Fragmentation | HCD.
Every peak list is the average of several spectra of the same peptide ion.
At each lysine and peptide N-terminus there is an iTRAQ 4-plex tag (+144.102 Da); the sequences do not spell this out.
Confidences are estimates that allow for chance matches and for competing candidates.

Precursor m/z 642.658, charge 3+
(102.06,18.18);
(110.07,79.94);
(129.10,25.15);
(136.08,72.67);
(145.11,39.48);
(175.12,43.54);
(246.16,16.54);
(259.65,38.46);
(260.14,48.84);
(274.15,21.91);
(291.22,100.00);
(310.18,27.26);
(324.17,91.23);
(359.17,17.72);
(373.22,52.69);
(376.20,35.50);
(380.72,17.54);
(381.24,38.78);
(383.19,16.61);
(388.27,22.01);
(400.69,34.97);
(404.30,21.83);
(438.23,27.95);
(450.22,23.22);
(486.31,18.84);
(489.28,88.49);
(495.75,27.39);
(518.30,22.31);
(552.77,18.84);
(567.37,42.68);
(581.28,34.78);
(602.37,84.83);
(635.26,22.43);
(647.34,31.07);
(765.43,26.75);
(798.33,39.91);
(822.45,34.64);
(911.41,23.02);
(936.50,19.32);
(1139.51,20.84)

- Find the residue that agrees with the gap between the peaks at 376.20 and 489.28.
  Peak-to-peak difference 113.08; matches leucine or isoleucine (L/I), residue mass 113.08.

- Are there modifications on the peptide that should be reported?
  The answer is no.

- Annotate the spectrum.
  - b4(2+), 324.17
- y4, 489.28
- y5, 602.37
- H immonium, 110.07
- Y immonium, 136.08
- y1, 175.12
- cleaved tag, 145.11
- b2, 381.24
- b3(2+), 259.65
- y3, 376.20
- b9(2+), 581.28
- y7, 822.45
- b4, 647.34
- b6(2+), 438.23
- b7(2+), 495.75
- y6, 765.43
- b3, 518.30
- y8, 936.50
- b8(2+), 552.77
- E immonium, 102.06
- y3-NH3, 359.17
- b5(2+), 380.72

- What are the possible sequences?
  1. VHHEIDDNGYIINSR - 99%

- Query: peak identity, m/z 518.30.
  m/z 518.30 is identified as b3, representing the first 3 residues (VHH), charge 1+.

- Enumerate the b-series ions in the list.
  b2, b3, b4, b5, b6, b7, b8 and b9.

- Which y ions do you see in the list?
  y1, y3, y4, y5, y6, y7 and y8.